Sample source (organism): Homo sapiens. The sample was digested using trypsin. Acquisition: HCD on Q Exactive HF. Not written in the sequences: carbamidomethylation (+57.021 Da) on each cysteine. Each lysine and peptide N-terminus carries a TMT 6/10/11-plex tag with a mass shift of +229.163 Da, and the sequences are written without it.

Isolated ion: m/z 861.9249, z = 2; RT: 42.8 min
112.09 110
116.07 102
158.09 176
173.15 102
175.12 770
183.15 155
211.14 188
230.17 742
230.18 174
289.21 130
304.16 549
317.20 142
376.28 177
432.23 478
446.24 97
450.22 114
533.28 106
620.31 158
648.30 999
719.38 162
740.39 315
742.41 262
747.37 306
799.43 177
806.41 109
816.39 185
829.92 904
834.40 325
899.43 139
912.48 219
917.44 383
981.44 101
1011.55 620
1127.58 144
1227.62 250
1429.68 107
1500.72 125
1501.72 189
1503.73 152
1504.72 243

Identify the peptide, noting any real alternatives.
SDTDVSM[Oxidation]PLVEER
Est. probability: 99%
Not ruled out: none

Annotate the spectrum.
648.30 is b4, 829.92 is precursor-64^2, 175.12 is y1, 230.17 is cleaved tag, 1011.55 is y9-64, 304.16 is y2, 432.23 is b2, 917.44 is b7-64, 834.40 is b6, 747.37 is b5, 742.41 is y6, 1227.62 is y11-64, 912.48 is y8-64, 211.14 is int PL, 816.39 is b6-18, 158.09 is y1-17, 719.38 is a5, 620.31 is a4, 183.15 is int PL-28, 1127.58 is b9-64, 317.20 is b1, 289.21 is a1, 112.09 is imm. R-17, 806.41 is a6, 533.28 is b3, 981.44 is b7

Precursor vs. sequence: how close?
Calculated m/z: 861.9245; error: +0.5 ppm.

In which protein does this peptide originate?
Queuosine 5'-phosphate N-glycosylase/hydrolase (QNG1, Q5T6V5), residues 136 to 148.

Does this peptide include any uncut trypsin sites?
Zero.

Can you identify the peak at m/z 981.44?
m/z 981.44 = b7; the first 7 residues (SDTDVSM), charge 1+.